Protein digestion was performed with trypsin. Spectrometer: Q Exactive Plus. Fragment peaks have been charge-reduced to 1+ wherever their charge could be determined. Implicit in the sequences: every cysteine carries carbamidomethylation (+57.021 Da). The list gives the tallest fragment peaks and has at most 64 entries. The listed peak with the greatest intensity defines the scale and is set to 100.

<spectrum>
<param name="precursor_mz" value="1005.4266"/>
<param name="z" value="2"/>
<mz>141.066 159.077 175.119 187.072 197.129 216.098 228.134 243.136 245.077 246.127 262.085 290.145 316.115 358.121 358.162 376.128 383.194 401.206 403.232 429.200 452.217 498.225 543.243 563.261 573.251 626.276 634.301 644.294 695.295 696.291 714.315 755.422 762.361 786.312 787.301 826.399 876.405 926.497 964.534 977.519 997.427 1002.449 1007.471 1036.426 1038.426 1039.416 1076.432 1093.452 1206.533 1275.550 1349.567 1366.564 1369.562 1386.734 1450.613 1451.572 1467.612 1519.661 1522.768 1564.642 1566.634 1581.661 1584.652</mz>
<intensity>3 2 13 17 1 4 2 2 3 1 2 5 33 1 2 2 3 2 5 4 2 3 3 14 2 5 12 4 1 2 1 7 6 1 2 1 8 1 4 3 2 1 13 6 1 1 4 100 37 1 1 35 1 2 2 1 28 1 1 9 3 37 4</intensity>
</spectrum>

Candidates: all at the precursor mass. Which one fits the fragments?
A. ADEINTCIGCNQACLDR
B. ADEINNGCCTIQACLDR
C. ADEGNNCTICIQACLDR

The answer is A. Count the b and y ions that match: 18 for A, 13 for B and 8 for C.

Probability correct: 0.99
Assigned peaks:
y1: 175.12
y2: 290.15
y3: 403.23
y4: 563.26
y5: 634.30
y6: 762.36
y7: 876.41
y8: 1036.43
y9: 1093.45
y10: 1206.53
y11: 1366.56
y12: 1467.61
y13: 1581.66
b2: 187.07
b3: 316.12
b4: 429.20
b5: 543.24
b6: 644.29
y9-NH3: 1076.43
y12-NH3: 1450.61
y13-NH3: 1564.64
b6-H2O: 626.28
b7-H2O: 786.31
b7-NH3: 787.30
a2: 159.08
a4: 401.21
internal-NT: 216.10
internal-IN: 228.13
internal-EI: 243.14
internal-DE: 245.08
internal-TC: 262.09
internal-NTC-H2O: 358.12
internal-DEI: 358.16
internal-NTC: 376.13